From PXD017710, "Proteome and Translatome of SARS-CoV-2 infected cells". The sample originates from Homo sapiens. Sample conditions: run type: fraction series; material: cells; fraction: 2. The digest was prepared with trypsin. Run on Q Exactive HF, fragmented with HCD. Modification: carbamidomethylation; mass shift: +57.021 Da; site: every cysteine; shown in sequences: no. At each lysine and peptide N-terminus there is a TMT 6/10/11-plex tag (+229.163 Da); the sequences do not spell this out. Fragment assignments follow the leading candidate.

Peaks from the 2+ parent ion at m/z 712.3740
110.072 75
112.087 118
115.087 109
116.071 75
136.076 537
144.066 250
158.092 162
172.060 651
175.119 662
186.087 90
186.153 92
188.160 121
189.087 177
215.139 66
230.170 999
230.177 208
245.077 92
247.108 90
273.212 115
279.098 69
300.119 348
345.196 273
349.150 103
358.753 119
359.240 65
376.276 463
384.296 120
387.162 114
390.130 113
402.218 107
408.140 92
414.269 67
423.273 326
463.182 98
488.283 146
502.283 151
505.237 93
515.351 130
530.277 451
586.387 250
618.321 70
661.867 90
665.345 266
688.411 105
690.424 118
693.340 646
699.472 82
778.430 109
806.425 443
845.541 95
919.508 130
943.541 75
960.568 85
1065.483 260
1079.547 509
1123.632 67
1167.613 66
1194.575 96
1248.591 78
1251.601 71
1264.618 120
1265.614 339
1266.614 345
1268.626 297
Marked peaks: {"175.12": "y1", "505.24": "y5", "618.32": "y6", "1079.55": "y10", "345.20": "b1", "402.22": "b2", "530.28": "b3", "693.34": "b4", "806.43": "b5", "919.51": "b6", "158.09": "y1-NH3", "387.16": "y4-NH3", "502.28": "a3", "665.35": "a4", "778.43": "a5", "349.15": "GQY internal", "112.09": "imm. R-NH3", "136.08": "imm. Y", "230.17": "whole tag"}
Best hit: DGQYLLTGGDR
ID confidence: 0.99
Mods: only the fixed ones | Elemental formula: C58[13C]4H99N16[15N]O21 | Calculated monoisotopic mass: 1422.7306 Da | Matched intensity: 46% | Bond coverage: 7 of 10 | Source protein: Lipopolysaccharide-responsive and beige-like anchor protein (LRBA, P50851) | Position in protein: 2790-2800 | Organism: Homo sapiens | Observed mass: 1422.733 Da